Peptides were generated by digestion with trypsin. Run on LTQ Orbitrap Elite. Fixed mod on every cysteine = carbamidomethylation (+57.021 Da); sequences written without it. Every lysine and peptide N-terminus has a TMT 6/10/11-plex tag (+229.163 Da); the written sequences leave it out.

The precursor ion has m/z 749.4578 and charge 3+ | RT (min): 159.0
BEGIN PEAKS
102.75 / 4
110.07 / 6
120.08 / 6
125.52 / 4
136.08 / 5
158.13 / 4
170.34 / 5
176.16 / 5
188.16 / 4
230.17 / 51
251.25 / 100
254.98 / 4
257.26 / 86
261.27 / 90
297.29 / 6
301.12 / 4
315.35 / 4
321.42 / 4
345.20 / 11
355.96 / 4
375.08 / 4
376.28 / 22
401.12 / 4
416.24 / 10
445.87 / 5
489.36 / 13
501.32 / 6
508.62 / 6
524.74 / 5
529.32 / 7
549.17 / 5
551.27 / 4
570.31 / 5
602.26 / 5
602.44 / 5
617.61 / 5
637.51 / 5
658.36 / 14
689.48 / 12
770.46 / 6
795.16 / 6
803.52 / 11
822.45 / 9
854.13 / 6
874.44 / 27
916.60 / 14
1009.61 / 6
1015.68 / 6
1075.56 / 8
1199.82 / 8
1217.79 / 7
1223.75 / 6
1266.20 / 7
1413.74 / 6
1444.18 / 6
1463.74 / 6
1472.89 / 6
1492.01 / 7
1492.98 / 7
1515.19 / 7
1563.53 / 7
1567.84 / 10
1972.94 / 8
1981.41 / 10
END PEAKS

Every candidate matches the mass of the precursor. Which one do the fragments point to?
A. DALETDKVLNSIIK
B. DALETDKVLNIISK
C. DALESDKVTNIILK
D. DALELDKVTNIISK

A

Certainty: 0.99
Ions assigned: 230.17 -> tag ion, 345.20 -> b1, 376.28 -> y1, 416.24 -> b2, 489.36 -> y2, 501.32 -> a3, 529.32 -> b3, 602.44 -> y3, 658.36 -> b4, 689.48 -> y4, 803.52 -> y5, 874.44 -> b6, 916.60 -> y6, 1015.68 -> y7